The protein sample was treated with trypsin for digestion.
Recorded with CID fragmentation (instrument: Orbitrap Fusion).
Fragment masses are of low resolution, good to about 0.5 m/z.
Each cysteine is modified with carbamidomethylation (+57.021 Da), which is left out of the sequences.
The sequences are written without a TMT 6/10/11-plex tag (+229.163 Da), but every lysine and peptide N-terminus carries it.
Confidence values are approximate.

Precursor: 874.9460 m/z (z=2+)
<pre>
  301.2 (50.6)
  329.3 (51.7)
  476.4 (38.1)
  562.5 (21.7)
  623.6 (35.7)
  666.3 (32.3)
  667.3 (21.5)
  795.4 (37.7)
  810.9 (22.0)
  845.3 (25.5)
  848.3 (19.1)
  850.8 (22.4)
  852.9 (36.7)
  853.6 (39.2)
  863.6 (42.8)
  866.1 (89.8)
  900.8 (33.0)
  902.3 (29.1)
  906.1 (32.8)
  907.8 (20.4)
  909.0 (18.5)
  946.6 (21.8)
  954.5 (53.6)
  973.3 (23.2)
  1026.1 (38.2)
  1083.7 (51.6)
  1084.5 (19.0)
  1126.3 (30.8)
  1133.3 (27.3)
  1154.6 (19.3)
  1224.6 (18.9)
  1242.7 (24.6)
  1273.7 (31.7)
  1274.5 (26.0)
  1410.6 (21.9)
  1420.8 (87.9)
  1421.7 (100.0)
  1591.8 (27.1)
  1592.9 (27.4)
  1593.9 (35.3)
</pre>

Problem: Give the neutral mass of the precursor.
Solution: 1747.877 Da = 2 × (m/z − 1.00728).

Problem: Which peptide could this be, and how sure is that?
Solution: VFFTTEEASWFR, 99%

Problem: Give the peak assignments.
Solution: 666.3 is y5 | 795.4 is y6 +E | 1126.3 is y9 +TTE | 1273.7 is y10 +F | 1420.8 is y11 +F | 329.3 is b1 +V | 476.4 is b2 +F | 623.6 is b3 +F | 954.5 is b6 +TTE | 1083.7 is b7 +E | 1154.6 is b8 +A | 301.2 is a1 | 866.1 is parent-H2O++ | 1084.5 is b7 M+1 | 1274.5 is y10 M+1